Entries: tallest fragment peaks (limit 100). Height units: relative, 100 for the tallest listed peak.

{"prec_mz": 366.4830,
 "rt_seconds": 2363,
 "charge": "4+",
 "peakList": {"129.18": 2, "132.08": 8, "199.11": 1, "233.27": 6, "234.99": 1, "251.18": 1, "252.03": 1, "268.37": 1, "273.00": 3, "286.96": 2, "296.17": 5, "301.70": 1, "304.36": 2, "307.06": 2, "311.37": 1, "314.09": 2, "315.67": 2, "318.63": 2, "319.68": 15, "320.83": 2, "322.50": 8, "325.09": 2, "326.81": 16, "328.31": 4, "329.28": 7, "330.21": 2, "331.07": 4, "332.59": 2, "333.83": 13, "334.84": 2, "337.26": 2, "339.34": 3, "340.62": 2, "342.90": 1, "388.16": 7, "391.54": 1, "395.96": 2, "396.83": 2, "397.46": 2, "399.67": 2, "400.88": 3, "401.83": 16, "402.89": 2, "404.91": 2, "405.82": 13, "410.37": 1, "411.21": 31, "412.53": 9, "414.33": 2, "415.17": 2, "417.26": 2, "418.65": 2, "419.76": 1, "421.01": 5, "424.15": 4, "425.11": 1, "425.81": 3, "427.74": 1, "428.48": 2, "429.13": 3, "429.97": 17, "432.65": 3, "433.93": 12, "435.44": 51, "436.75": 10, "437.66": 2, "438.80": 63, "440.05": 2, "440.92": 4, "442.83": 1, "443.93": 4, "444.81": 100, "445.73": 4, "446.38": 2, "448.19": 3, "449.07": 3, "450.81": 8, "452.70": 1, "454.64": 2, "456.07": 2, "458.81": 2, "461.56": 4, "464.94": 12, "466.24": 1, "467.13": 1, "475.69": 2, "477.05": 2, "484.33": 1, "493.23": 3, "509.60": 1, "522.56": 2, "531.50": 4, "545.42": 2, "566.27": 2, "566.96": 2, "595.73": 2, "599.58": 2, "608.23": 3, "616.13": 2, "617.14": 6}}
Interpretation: AAKPKAVHKSLVTL [confident, 99%]
Modified residues: none | Molecular formula: C67H119N19O17 | Precursor mass error: -0.2 ppm | Matched intensity: 28% | Backbone bonds with an ion: 4 of 13 | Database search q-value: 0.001 | Protein: Elongation factor 1-beta (tef5, O74173) | Position in protein: 120-133 | Precursor neutral mass: 1461.903 Da | Specificity: one end was not made by the enzyme | Order not shown by the fragments: A2-V7, H8-V12
Interpreted peaks:
444.81 b_13³⁺
411.21 b_12³⁺
333.83 b_7²⁺
464.94 y_13³⁺
132.08 y_1
233.27 y_2

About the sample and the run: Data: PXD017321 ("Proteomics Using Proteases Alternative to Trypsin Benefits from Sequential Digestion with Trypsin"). Sampled organism(s): Schizosaccharomyces pombe OY26. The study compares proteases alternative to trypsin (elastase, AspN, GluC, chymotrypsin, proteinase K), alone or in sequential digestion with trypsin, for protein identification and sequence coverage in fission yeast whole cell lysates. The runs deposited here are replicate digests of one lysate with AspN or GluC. The sample: strain: oy26; material: whole cell lysate; extract: in-gel digest with AspN. Protease: Asp-N. Mass spectrometer LTQ Orbitrap Elite, fragmentation CID. Fragment masses are of low resolution, good to about 0.5 m/z.